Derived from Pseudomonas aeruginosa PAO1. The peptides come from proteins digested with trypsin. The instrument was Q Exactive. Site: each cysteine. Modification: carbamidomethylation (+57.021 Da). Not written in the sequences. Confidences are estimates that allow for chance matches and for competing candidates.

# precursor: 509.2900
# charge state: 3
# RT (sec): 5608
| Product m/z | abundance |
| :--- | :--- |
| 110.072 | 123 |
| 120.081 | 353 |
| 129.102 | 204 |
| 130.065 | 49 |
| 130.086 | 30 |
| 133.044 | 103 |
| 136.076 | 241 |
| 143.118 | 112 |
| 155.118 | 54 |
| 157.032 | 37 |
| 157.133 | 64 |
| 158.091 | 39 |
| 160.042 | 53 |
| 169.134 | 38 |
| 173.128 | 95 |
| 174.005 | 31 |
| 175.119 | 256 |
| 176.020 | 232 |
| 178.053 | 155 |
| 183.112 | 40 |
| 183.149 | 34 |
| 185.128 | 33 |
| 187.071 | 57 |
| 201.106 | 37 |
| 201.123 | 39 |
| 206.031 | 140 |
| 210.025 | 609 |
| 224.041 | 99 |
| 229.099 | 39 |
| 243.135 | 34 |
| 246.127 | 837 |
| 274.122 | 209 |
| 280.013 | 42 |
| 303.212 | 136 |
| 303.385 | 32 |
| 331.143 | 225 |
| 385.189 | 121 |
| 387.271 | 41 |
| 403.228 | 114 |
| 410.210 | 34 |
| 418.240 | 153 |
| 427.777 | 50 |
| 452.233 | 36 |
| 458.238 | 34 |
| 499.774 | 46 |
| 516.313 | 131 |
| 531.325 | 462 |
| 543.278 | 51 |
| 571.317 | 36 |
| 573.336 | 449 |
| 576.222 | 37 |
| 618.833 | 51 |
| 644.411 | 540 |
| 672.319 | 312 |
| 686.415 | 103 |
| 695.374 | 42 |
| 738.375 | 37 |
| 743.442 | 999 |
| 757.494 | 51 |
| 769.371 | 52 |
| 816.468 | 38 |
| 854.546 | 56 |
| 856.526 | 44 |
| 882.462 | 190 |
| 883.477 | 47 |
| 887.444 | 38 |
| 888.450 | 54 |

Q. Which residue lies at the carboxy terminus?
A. Residue: lysine (K).

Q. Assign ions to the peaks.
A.
- y2+ +RK, 303.21
- y3+ +D, 418.24
- y4+ +L, 531.33
- y5+ +I, 644.41
- y6+ +I, 757.49
- y7+ +P, 854.55
- y7++, 427.78
- b2+ +AD, 187.07
- b5+ +DKL, 543.28
- b6+ +E, 672.32
- b7+ +P, 769.37
- b7++, 385.19
- b8+ +I, 882.46
- y1-H2O+, 129.10
- y1-NH3+, 130.09

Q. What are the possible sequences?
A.
* ADDKLEPIILDRK 99%

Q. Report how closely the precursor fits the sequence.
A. Expected m/z 509.2910; deviation -2.0 ppm.

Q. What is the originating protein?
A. Elongation factor P (efp, Q9HZZ2), residues 56 to 68.

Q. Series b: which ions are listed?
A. b2, b5, b6, b7 and b8.

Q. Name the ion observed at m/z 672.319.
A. m/z 672.319 represents b6+, namely the first 6 residues (ADDKLE), charge 1+.